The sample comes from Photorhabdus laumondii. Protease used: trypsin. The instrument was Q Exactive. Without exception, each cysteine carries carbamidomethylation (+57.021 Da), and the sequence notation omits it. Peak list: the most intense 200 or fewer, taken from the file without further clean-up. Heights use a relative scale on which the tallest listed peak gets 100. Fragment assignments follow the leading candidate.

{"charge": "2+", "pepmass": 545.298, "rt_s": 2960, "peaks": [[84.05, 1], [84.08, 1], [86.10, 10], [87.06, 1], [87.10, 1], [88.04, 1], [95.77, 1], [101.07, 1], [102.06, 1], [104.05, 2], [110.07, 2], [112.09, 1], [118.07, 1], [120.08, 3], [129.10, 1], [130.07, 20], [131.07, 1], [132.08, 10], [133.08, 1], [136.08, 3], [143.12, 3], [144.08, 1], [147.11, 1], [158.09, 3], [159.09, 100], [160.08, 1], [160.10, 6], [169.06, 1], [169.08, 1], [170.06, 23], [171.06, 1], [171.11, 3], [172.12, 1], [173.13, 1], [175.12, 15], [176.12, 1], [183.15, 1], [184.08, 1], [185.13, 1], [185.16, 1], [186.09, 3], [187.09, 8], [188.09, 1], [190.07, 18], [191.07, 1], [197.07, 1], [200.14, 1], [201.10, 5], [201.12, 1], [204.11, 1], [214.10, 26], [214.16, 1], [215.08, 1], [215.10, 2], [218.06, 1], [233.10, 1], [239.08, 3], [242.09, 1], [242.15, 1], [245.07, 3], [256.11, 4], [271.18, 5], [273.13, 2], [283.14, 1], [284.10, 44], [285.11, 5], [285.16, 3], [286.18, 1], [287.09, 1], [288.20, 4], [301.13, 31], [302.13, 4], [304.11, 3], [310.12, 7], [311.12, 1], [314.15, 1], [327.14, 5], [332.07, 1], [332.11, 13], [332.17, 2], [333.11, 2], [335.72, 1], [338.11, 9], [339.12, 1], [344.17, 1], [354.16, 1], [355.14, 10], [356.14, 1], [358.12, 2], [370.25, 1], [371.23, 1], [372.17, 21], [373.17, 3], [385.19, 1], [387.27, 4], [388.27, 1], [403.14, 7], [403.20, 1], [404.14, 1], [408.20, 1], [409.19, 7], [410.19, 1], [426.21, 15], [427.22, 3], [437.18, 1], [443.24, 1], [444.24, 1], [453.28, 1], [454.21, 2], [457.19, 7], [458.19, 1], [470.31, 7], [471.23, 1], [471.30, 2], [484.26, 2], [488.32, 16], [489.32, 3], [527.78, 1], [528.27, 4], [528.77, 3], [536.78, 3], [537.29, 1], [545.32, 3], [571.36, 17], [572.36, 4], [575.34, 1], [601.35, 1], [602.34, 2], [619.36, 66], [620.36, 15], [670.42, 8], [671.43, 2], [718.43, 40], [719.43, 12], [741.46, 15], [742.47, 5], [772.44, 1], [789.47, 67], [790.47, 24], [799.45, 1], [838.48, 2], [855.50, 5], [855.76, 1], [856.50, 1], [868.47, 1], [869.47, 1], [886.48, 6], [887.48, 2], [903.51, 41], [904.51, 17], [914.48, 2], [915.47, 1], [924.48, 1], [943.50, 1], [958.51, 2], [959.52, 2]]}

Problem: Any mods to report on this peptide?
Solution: No reportable modification.

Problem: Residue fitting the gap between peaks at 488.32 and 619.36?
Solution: That is a gap of 131.04, so it matches methionine (M) (residue mass 131.04).

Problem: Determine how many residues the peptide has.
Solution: Its length is 9 residues.

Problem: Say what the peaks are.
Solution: 175.12 -> y1+ +R; 288.20 -> y2+ +L; 387.27 -> y3+ +V; 488.32 -> y4+ +T; 619.36 -> y5+ +M; 718.43 -> y6+ +V; 789.47 -> y7+ +A; 903.51 -> y8+ +N; 301.13 -> b2+ +WN; 372.17 -> b3+ +A; 471.23 -> b4+ +V; 158.09 -> y1-NH3+; 271.18 -> y2-NH3+; 370.25 -> y3-NH3+; 470.31 -> y4-H2O+; 601.35 -> y5-H2O+; 602.34 -> y5-NH3+; 772.44 -> y7-NH3+; 886.48 -> y8-NH3+; 284.10 -> b2-NH3+; 354.16 -> b3-H2O+; 355.14 -> b3-NH3+; 454.21 -> b4-NH3+; 273.13 -> a2+; 344.17 -> a3+; 443.24 -> a4+; 536.78 -> parent-NH3++; 143.12 -> int. AV-CO; 171.11 -> int. AV; 173.13 -> int. TV-CO; 186.09 -> int. NA; 201.12 -> int. TV; 215.08 -> int. MT-H2O; 233.10 -> int. MT; 285.16 -> int. NAV; 314.15 -> int. VMT-H2O; 332.17 -> int. VMT; 403.20 -> int. AVMT; 86.10 -> immonium L/I; 87.06 -> immonium N; 104.05 -> immonium M; 112.09 -> immonium R-NH3; 159.09 -> immonium W; 87.10 -> immonium L/I M+1; 160.10 -> immonium W M+1; 172.12 -> int. AV M+1; 176.12 -> y1+ M+1; 285.11 -> b2-NH3+ M+1; 302.13 -> b2+ M+1; 356.14 -> b3-NH3+ M+1; 373.17 -> b3+ M+1; 388.27 -> y3+ M+1; 444.24 -> a4+ M+1; 489.32 -> y4+ M+1; 537.29 -> parent-NH3++ M+1; 620.36 -> y5+ M+1; 719.43 -> y6+ M+1; 790.47 -> y7+ M+1; 887.48 -> y8-NH3+ M+1; 904.51 -> y8+ M+1

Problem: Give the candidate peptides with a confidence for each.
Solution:
  WNAVMTVLR | 0.99

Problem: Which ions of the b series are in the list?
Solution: b2, b3 and b4.

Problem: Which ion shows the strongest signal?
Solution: Identity of m/z 159.09: immonium W - the immonium ion of tryptophan.